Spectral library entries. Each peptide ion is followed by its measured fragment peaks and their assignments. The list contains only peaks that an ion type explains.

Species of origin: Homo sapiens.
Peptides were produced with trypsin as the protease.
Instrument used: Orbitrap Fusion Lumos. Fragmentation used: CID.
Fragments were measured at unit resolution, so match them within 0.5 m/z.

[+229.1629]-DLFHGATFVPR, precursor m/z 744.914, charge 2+
    272.1 = 173 (y2)
    345.1 = 656 (b1)
    430.2 = 248 (a2)
    458.2 = 466 (b2)
    486.2 = 136 (b7 2+)
    559.6 = 193 (b8 2+)
    577.2 = 253 (a3)
    605.3 = 850 (b3)
    609.2 = 157 (b9 2+)
    619.3 = 173 (y5)
    714.3 = 348 (a4)
    735.7 = 570 (parent-H2O 2+)
    799.1 = 299 (b5)
    870.3 = 200 (b6)
    884.3 = 1000 (y8)
    885.3 = 263 (y8 13C)
    1031.3 = 622 (y9)
    1032.3 = 186 (y9 13C)
    1100.4 = 132 (b8-H2O)
    1118.4 = 158 (b8)
    1144.5 = 648 (y10)
    1145.5 = 179 (y10 13C)
    1217.4 = 583 (b9)
    1218.5 = 162 (b9 13C)
Probability correct: 99%

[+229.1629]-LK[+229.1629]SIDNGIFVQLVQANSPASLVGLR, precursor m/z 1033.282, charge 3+
    508.6 = 124 (b5 2+)
    650.7 = 179 (b8 2+)
    724.2 = 314 (b9 2+)
    773.8 = 360 (b10 2+)
    812.6 = 387 (y8)
    813.6 = 235 (y8 13C)
    837.5 = 355 (b11 2+)
    894.0 = 280 (b12 2+)
    899.6 = 216 (y9)
    943.9 = 1000 (b13 2+)
    1007.9 = 791 (b14 2+)
    1013.5 = 372 (y10)
    1014.5 = 296 (y10 13C)
    1043.4 = 192 (b15 2+)
    1084.5 = 337 (y11)
    1085.5 = 289 (y11 13C)
    1100.4 = 342 (b16 2+)
    1143.9 = 490 (b17 2+)
    1212.6 = 357 (y12)
    1311.7 = 219 (y13)
    1312.6 = 223 (y13 13C)
    1462.6 = 119 (b24 2+)
Probability correct: 99%